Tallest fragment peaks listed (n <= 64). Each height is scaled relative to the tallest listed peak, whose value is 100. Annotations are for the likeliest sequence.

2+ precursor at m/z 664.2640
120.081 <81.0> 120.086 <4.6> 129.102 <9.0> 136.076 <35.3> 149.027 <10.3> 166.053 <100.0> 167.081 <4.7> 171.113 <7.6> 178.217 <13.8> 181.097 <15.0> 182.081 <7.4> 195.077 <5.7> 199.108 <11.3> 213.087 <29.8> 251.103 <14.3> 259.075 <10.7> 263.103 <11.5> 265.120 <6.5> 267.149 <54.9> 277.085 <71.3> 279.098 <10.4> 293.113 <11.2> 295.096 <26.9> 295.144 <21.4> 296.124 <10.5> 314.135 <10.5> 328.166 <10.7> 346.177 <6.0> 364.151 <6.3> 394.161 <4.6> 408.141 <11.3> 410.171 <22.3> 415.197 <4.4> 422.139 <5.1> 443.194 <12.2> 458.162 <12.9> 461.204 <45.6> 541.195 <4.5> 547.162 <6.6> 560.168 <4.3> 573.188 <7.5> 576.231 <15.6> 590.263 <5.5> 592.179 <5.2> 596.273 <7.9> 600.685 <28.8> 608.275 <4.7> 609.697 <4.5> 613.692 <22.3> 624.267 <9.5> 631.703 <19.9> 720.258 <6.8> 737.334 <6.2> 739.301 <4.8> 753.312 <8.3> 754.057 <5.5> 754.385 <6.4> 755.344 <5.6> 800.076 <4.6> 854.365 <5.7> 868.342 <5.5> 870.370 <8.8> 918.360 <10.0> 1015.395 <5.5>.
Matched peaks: 166.053 (y1); 120.081 (imm. F); 277.085 (y2-18); 267.149 (a2); 461.204 (internal-FDPT); 136.076 (imm. Y); 213.087 (internal-DP); 295.096 (y2); 410.171 (b3); 295.144 (b2); 181.097 (internal-PT-18); 251.103 (internal-DY-28); 458.162 (y3); 263.103 (internal-FD); 408.141 (internal-DYE); 199.108 (internal-PT); 293.113 (internal-YE); 328.166 (internal-PTF-18); 314.135 (internal-DPT); 296.124 (internal-DPT-18); 279.098 (internal-DY); 918.360 (y7); 624.267 (internal-PTFDY); 870.370 (b7); 753.312 (internal-PTFDYE); 171.113 (internal-PT-28); 573.188 (y4); 720.258 (y5); 265.120 (internal-YE-28); 364.151 (internal-TFD); 737.334 (b6-18); 346.177 (internal-PTF); 854.365 (y7-64); 755.344 (b6); 590.263 (b5-18); 608.275 (b5); 394.161 (y3-64)
Best candidate: FFDPTFDYEM(ox) (confidence 0.99)
Mods: oxidation on M10 | Elemental formula: C63H78N10O20S | Calculated mass: 1326.5115 Da | Error: +1.5 ppm | Explained intensity: 75% | Bond coverage: 7 of 9 | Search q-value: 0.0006 | Precursor neutral mass: 1326.513 Da | Residues whose order the peaks leave open: P4-T5

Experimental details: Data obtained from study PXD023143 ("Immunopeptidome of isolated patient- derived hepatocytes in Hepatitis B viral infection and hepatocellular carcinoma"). The specimen is from Homo sapiens. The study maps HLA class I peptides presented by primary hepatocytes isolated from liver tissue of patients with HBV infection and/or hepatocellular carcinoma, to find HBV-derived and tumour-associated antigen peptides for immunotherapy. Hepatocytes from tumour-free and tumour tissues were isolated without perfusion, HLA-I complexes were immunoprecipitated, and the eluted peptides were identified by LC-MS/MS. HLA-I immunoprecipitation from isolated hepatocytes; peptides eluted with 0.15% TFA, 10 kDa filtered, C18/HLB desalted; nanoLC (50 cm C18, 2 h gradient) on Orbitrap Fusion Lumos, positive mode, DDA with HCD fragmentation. Sample details: extract: HLA-I bound peptides (immunoprecipitation). Data were acquired on peptides that had not been treated with a protease. The peptide ions were fragmented by HCD; the mass spectrometer was Orbitrap Fusion Lumos.